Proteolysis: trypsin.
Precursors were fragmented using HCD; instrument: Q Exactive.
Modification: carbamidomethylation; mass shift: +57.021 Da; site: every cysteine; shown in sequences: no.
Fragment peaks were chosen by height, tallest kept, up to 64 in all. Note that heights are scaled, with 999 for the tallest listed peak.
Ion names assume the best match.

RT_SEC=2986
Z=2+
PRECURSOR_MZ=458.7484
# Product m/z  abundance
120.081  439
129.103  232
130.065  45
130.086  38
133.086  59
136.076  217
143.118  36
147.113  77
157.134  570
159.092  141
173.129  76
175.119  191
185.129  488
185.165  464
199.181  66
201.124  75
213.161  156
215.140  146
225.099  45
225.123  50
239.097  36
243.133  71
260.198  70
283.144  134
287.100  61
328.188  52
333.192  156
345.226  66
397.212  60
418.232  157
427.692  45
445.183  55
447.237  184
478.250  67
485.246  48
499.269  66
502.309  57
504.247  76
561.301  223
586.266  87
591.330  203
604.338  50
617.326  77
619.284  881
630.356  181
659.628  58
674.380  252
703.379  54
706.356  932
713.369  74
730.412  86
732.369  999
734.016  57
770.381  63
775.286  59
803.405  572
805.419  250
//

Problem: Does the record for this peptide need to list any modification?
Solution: No, there is none to report.

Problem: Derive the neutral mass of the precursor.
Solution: Mass (neutral) 915.482 Da, computed as (m/z − 1.00728) × 2.

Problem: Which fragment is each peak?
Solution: 147.113 y1, 333.192 y2, 447.237 y3, 619.284 y5, 732.369 y6, 803.405 y7, 185.129 b2, 770.381 b7, 129.103 y1-H2O, 130.086 y1-NH3, 157.134 a2, 287.100 int(GDN), 159.092 Imm-W

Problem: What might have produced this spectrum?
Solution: LAIGDNWK (99%)